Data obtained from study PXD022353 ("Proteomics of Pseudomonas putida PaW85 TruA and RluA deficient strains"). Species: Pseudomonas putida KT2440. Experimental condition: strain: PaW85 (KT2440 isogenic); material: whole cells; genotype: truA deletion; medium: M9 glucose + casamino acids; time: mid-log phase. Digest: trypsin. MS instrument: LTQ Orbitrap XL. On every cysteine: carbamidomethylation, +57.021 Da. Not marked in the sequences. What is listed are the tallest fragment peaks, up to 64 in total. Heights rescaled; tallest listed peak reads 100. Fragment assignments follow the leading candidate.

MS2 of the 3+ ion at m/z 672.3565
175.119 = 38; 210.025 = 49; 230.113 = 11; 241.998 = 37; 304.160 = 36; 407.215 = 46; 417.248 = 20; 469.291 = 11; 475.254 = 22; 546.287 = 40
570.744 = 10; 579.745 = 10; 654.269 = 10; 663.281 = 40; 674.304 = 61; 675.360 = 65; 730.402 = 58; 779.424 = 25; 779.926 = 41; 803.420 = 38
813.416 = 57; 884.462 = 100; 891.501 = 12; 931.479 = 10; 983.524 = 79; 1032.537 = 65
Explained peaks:
y4: 475.25
y6: 675.36
y7: 803.42
y8: 931.48
y9: 1032.54
b4: 469.29
b7: 813.42
b7^2+: 407.22
b8: 884.46
b9: 983.52
internal TQ: 230.11
Putative peptide: RLAQSQEAVTQQSIEAQK
Estimated probability: 90%
Alternatives: none in contention
Chemical formula: C83H143N27O31; Calculated monoisotopic mass: 2014.0443 Da; Mass error: +1.7 ppm; Explained intensity: 51%; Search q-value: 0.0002; Protein match: Mechanosensitive channel protein, intermediate (Smaller, MscS-like) conductance, K+ efflux (kefA, Q88CW3); Protein positions: 246-263; Protein's organism: Pseudomonas putida; Neutral mass: 2014.048 Da; Order taken from the database: R1-Q4, S5-E7, S13-I14, E15-K18